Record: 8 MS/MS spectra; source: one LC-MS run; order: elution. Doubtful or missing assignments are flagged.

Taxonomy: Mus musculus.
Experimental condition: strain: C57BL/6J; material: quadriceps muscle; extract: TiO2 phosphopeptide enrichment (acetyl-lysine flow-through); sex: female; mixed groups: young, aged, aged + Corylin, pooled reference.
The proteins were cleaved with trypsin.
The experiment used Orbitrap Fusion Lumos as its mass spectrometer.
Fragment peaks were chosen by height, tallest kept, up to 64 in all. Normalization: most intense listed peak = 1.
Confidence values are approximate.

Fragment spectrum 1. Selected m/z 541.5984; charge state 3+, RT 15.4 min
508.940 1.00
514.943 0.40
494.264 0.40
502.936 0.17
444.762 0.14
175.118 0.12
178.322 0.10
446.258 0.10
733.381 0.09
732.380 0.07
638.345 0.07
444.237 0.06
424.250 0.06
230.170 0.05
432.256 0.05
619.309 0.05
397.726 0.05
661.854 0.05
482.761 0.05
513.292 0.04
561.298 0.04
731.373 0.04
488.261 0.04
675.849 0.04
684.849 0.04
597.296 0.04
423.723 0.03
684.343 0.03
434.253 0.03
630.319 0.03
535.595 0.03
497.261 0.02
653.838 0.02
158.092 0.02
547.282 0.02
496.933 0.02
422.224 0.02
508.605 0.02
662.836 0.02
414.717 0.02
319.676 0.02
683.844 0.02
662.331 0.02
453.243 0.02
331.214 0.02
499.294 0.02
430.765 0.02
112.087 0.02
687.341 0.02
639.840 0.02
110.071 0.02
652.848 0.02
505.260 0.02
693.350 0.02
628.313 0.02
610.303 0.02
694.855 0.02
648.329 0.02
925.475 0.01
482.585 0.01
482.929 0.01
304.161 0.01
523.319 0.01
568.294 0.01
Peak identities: 175.118 (y1+ +R) | 432.256 (y4+ +SGL) | 561.298 (y5+ +E) | 648.329 (y6+ +S) | 424.250 (b2+ +[TMT6plex]-GH) | 523.319 (b3+ +V) | 638.345 (b4+ +D) | 319.676 (b4++) | 397.726 (b5++ +R) | 158.092 (y1-NH3+) | 630.319 (y6-H2O+) | 731.373 (y7-H3PO4+) | 444.237 (y8-H3PO4++) | 482.761 (b7-H3PO4++) | 547.282 (b8-H3PO4++) | 619.309 (b10-H3PO4++) | 675.849 (b11-H3PO4++) | 508.940 (precursor-H3PO4+++) | 535.595 (precursor-H2O+++) | 110.071 (immonium H) | 112.087 (immonium R-NH3) | 230.170 (intact tag)
ID: [TMT6plex]-GHVDRT[Phospho]SESGLR - low, 60%; else [TMT6plex]-GHVDRTS[Phospho]ESGLR - low, 40%
Localization is not certain.

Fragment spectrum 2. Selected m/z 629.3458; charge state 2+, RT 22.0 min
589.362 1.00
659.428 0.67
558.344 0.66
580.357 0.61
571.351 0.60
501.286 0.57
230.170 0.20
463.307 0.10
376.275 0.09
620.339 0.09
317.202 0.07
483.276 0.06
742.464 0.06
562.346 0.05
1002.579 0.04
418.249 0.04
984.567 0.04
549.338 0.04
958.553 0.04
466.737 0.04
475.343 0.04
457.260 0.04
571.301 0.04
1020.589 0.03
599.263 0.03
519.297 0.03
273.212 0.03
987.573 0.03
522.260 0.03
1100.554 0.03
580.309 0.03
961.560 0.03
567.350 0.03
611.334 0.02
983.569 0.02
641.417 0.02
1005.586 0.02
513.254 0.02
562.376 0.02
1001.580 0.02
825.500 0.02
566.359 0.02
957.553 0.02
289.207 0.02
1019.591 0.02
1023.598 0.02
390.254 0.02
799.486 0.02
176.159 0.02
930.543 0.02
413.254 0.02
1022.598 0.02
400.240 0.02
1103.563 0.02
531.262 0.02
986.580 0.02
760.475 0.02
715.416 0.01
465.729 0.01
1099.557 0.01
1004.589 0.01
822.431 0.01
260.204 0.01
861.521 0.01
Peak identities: 376.275 (y1+ +K[TMT6plex]) | 463.307 (y2+ +S) | 562.376 (y3+ +V) | 659.428 (y4+ +P) | 317.202 (b1+ +[TMT6plex]-S) | 418.249 (b2+ +T) | 599.263 (b3+ +T[Phospho]) | 641.417 (y4-H2O+) | 742.464 (y5-H3PO4+) | 822.431 (y5-H2O+) | 400.240 (b2-H2O+) | 501.286 (b3-H3PO4+) | 289.207 (a1+) | 390.254 (a2+) | 580.357 (precursor-H3PO4++) | 620.339 (precursor-H2O++) | 230.170 (intact tag)
ID: [TMT6plex]-STT[Phospho]PVSK[TMT6plex] - high, 98%
Precursor error: -1.0 ppm

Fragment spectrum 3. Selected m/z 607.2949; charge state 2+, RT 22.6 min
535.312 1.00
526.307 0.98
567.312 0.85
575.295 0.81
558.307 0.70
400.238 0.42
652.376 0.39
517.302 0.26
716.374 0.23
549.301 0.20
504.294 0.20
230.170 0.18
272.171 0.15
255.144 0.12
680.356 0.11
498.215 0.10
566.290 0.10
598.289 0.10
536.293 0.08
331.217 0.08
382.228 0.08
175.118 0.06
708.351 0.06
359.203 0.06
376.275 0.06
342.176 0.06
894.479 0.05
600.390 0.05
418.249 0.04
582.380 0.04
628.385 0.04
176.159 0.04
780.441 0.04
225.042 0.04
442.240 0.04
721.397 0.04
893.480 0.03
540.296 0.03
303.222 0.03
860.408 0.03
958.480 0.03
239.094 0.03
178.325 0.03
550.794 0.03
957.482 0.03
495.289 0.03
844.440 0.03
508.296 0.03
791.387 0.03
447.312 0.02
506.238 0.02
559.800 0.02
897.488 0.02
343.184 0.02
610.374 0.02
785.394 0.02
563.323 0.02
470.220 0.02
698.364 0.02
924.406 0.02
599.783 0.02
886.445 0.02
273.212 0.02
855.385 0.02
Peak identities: 175.118 (y1+ +R) | 272.171 (y2+ +P) | 359.203 (y3+ +S) | 506.238 (y4+ +M[Oxidation]) | 716.374 (y6+ +PI) | 331.217 (b1+ +[TMT6plex]-T) | 498.215 (b2+ +S[Phospho]) | 708.351 (b4+ +PI) | 855.385 (b5+ +M[Oxidation]) | 255.144 (y2-NH3+) | 342.176 (y3-NH3+) | 442.240 (y4-CH4SO+) | 652.376 (y6-CH4SO+) | 698.364 (y6-H2O+) | 785.394 (y7-H3PO4+) | 400.238 (b2-H3PO4+) | 610.374 (b4-H3PO4+) | 791.387 (b5-CH4SO+) | 844.440 (b6-H3PO4+) | 924.406 (b6-H2O+) | 303.222 (a1+) | 470.220 (a2+) | 680.356 (a4+) | 558.307 (precursor-H3PO4++) | 575.295 (precursor-CH4SO++) | 598.289 (precursor-H2O++) | 230.170 (intact tag)
ID: [TMT6plex]-TS[Phospho]PIM[Oxidation]SPR - high, 99%
Precursor error: -2.0 ppm

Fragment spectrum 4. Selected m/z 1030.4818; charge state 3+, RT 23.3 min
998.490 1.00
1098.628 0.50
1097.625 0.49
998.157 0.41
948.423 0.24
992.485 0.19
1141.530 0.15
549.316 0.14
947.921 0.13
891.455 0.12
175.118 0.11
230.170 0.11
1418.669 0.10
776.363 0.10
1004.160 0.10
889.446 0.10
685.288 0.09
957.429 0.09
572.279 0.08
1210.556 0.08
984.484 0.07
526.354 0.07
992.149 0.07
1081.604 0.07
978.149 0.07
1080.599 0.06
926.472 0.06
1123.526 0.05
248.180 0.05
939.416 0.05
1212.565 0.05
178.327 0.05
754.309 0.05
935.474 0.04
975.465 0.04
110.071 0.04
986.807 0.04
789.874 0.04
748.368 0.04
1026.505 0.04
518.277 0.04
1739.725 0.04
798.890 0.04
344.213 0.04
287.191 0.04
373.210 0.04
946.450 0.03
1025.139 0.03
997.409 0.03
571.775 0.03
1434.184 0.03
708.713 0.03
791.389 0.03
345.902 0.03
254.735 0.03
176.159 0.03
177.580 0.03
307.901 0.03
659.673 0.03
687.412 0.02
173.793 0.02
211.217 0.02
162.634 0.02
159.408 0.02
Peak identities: 175.118 (y1+ +R) | 572.279 (y5+) | 1097.625 (y8+ +PAK[TMT6plex]) | 549.316 (y8++) | 891.455 (y14++) | 287.191 (b1+ +[TMT6plex]-G) | 344.213 (b2+ +G) | 518.277 (b4+ +SS) | 776.363 (b6+ +EE) | 889.446 (b7+ +L) | 1026.505 (b8+ +H) | 1141.530 (b9+ +D) | 1080.599 (y8-NH3+) | 1123.526 (b9-H2O+) | 1210.556 (b10-H3PO4+) | 789.874 (b13-H3PO4++) | 947.921 (b16-H3PO4++) | 748.368 (a6+) | 526.354 (int. PAK[TMT6plex]) | 685.288 (int. PRDNSD) | 110.071 (immonium H) | 230.170 (intact tag) | 948.423 (b16-H3PO4++ isotope) | 1081.604 (y8-NH3+ isotope) | 1098.628 (y8+ isotope)
ID: [TMT6plex]-GGSSEELHDS[Phospho]PRDNSDPAK[TMT6plex]PGNER - high, 99%
Precursor error: -0.6 ppm

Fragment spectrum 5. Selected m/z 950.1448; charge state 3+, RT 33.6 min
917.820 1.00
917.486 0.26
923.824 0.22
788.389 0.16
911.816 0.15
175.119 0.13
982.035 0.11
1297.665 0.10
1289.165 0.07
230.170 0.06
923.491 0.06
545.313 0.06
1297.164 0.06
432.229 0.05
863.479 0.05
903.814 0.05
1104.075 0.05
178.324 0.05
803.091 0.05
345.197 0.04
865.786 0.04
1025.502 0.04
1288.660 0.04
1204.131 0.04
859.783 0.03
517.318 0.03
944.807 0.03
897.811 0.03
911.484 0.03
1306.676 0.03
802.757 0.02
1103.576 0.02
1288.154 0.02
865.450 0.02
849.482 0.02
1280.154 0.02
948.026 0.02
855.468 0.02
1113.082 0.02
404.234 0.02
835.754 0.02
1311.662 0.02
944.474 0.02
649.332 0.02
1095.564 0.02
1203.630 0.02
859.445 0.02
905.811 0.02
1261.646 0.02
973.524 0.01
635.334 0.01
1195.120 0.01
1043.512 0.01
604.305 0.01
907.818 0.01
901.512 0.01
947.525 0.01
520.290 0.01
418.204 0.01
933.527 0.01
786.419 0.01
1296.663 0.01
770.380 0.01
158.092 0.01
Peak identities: 175.119 (y1+ +R) | 418.204 (y3+ +QD) | 604.305 (y5+ +SV) | 788.389 (y7+ +PS) | 345.197 (b1+ +[TMT6plex]-D) | 432.229 (b2+ +S) | 545.313 (b3+ +L) | 786.419 (b6+ +PSG) | 520.290 (b8++ +PR) | 1297.665 (b10+ +EE) | 649.332 (b10++) | 863.479 (b12++ +AK[TMT6plex]) | 947.525 (b14++ +PA) | 1280.154 (b20++) | 158.092 (y1-NH3+) | 770.380 (y7-H2O+) | 1025.502 (y10-H3PO4+) | 1103.576 (y19-H3PO4++) | 1203.630 (y21-H3PO4++) | 982.035 (b15-H3PO4++) | 1288.660 (b21-H3PO4++) | 404.234 (a2+) | 517.318 (a3+) | 917.486 (precursor-H3PO4+++) | 944.474 (precursor-NH3+++) | 230.170 (intact tag) | 944.807 (precursor-NH3+++ isotope) | 948.026 (b14++ isotope) | 1104.075 (y19-H3PO4++ isotope) | 1204.131 (y21-H3PO4++ isotope) | 1289.165 (b21-H3PO4++ isotope)
ID: [TMT6plex]-DSLPSGPREEAK[TMT6plex]PAS[Phospho]PSSVQDR - high, 99%
Precursor error: -1.5 ppm

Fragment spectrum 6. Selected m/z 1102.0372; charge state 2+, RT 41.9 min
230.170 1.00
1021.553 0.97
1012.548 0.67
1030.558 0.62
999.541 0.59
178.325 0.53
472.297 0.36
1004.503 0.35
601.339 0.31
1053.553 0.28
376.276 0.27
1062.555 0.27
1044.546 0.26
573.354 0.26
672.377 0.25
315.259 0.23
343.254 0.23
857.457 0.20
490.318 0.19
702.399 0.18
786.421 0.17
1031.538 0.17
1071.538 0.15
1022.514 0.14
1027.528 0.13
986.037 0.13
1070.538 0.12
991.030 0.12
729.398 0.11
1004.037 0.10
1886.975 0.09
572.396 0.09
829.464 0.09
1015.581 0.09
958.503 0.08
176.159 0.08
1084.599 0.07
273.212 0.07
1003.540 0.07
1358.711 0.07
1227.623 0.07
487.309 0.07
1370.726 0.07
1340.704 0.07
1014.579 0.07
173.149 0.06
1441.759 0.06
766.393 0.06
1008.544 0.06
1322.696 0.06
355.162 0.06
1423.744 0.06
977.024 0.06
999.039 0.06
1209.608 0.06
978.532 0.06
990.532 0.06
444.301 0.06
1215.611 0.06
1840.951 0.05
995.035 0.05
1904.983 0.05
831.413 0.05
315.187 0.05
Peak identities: 376.276 (y1+ +K[TMT6plex]) | 490.318 (y2+ +N) | 766.393 (y4+ +EM[Oxidation]) | 343.254 (b1+ +[TMT6plex]-L) | 472.297 (b2+ +E) | 601.339 (b3+ +E) | 672.377 (b4+ +A) | 729.398 (b5+ +G) | 786.421 (b6+ +G) | 857.457 (b7+ +A) | 958.503 (b8+ +T) | 573.354 (y3-CH4SO+) | 702.399 (y4-CH4SO+) | 1014.579 (y7-CH4SO+) | 1027.528 (b9-H3PO4+) | 315.259 (a1+) | 444.301 (a2+) | 829.464 (a7+) | 230.170 (intact tag)
ID: [TMT6plex]-LEEAGGATS[Phospho]AQIEM[Oxidation]NK[TMT6plex] - high, 98%
Precursor error: -2.1 ppm

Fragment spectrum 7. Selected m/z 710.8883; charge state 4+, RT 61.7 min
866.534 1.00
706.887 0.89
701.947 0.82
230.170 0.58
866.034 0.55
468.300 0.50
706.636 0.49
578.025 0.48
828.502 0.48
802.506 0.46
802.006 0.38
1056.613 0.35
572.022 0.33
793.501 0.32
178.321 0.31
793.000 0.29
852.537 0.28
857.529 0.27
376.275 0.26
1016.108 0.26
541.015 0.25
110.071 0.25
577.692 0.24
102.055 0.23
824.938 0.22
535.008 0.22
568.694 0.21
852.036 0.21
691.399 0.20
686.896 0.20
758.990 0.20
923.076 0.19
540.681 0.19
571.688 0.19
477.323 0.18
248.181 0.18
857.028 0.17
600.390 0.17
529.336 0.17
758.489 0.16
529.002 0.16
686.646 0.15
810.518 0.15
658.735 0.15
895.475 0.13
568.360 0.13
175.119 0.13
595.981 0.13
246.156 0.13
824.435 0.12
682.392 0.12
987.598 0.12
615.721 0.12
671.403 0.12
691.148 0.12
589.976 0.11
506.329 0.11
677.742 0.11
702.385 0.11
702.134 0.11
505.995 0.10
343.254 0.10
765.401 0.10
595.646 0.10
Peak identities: 376.275 (y1+ +K[TMT6plex]) | 477.323 (y2+ +T) | 671.403 (y4+ +GH) | 824.435 (y9++) | 595.646 (y10+++ +H) | 343.254 (b1+ +[TMT6plex]-L) | 600.390 (b4+ +LGS) | 828.502 (b6+ +ID) | 1056.613 (b8+ +ID) | 765.401 (y8-NH3++) | 706.636 (precursor-NH3++++) | 110.071 (immonium H) | 230.170 (intact tag) | 595.981 (y10+++ isotope) | 706.887 (precursor-NH3++++ isotope) | 824.938 (y9++ isotope)
ID: [TMT6plex]-LLGSIDIDHTQY[Phospho]K[TMT6plex]FGHTK[TMT6plex] - fairly high, 85%; else something unlisted - very low, 15%
Precursor error: -0.0 ppm

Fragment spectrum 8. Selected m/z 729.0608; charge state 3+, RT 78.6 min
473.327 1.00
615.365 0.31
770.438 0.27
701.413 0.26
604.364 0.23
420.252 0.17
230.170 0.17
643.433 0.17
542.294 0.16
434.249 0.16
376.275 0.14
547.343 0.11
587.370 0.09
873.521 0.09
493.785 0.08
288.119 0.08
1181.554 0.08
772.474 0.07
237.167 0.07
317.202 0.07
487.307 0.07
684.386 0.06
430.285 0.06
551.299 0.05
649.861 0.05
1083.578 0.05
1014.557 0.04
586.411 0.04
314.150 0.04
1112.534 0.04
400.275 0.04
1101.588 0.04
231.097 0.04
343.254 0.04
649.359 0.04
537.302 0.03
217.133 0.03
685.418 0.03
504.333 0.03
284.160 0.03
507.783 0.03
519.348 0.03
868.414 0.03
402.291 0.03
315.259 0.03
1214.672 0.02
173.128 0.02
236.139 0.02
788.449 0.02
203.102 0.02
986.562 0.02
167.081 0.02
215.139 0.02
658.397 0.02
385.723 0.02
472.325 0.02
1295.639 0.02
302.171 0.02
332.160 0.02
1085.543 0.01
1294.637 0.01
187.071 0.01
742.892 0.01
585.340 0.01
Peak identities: 376.275 (y1+ +K[TMT6plex]) | 473.327 (y2+ +P) | 237.167 (y2++) | 586.411 (y3+ +L) | 643.433 (y4+ +G) | 772.474 (y5+ +E) | 873.521 (y6+ +T) | 343.254 (b1+ +[TMT6plex]-I) | 400.275 (b2+ +G) | 547.343 (b3+ +F) | 604.364 (b4+ +G) | 701.413 (b5+ +P) | 868.414 (b6+ +S[Phospho]) | 1112.534 (b8+ +PF) | 770.438 (b6-H3PO4+) | 1014.557 (b8-H3PO4+) | 1101.588 (b9-H3PO4+) | 1181.554 (b9-H2O+) | 1214.672 (b10-H3PO4+) | 1294.637 (b10-H2O+) | 315.259 (a1+) | 519.348 (a3+) | 187.071 (int. EG) | 203.102 (int. TE-CO) | 215.139 (int. LT) | 231.097 (int. TE) | 284.160 (int. SLT-H2O) | 288.119 (int. TEG) | 302.171 (int. SLT) | 314.150 (int. PFS-H2O) | 332.160 (int. PFS) | 230.170 (intact tag) | 1295.639 (b10-H2O+ isotope)
ID: [TMT6plex]-IGFGPS[Phospho]PFSLTEGLPK[TMT6plex] - high, 99%
Precursor error: -1.5 ppm